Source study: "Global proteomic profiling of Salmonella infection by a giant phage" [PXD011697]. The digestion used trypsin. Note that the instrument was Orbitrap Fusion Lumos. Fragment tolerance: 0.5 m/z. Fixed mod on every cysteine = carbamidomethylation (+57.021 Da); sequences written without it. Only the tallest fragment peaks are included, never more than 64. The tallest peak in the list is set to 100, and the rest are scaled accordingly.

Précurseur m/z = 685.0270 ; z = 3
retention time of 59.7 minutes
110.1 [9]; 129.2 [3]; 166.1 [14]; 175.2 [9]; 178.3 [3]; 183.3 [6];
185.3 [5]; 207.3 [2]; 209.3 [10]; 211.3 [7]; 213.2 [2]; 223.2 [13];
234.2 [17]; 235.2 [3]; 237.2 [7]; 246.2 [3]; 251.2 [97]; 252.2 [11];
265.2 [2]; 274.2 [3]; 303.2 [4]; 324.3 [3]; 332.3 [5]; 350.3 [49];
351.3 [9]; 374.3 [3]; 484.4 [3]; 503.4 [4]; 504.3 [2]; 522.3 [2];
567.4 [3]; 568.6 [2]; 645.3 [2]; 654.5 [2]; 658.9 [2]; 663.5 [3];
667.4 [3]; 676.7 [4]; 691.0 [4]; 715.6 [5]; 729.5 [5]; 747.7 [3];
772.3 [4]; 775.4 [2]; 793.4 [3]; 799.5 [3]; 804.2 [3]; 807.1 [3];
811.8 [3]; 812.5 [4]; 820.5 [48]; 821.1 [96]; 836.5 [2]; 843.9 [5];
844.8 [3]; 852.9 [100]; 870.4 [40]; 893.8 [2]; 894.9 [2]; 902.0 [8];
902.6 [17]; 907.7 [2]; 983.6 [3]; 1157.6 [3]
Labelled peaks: imm. H 110.1, y1 175.2, a2 223.2, b2-17 234.2, y2 246.2, b2 251.2, b3-18 332.3, b3 350.3, b3 13C 351.3, y5 567.4, y12^2+ 691.0, y13^2+ 747.7, y7-18 775.4, y7 793.4, y14^2+ 804.2, y15^2+ 852.9, y16^2+ 902.0
Top candidate: LHVPLICITGRPESSM[Oxidation]AR
Certainty: confident
Modified residues: oxidation on M16; Chemical formula: C87H149N27O26S2; Mass error: -0.8 ppm; Matched intensity: 48%; Bond coverage: 9 of 17; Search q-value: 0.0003